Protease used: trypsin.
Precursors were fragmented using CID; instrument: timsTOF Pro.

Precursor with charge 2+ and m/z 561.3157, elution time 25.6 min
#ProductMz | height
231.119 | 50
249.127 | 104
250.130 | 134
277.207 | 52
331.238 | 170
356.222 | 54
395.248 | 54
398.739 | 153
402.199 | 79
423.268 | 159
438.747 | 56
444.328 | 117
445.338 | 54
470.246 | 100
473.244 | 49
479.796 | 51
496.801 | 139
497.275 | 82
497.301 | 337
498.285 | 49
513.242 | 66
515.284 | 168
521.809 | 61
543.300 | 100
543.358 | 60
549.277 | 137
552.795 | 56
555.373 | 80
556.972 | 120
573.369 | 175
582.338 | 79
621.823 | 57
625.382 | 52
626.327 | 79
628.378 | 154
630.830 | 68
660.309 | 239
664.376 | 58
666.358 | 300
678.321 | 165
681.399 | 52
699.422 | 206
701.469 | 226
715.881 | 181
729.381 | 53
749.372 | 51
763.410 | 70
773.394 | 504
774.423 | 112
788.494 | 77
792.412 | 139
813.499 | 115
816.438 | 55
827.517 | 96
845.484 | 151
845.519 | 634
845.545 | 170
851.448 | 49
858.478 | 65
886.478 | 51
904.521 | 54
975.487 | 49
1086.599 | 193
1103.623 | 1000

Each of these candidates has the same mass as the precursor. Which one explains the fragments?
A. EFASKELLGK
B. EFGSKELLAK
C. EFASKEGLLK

EFGSKELLAK (B).

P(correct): 99%
Assignments: a2+ (249.127), y3+ (331.238), int. ELL (356.222), y8++ (423.268), y4+ (444.328), y9++ (496.801), b5+ (549.277), y5+ (573.369), b6-H2O+ (660.309), b6+ (678.321), y6+ (701.469), b7-H2O+ (773.394), y7+ (788.494), y8-H2O+ (827.517), y8+ (845.519), b8-H2O+ (886.478)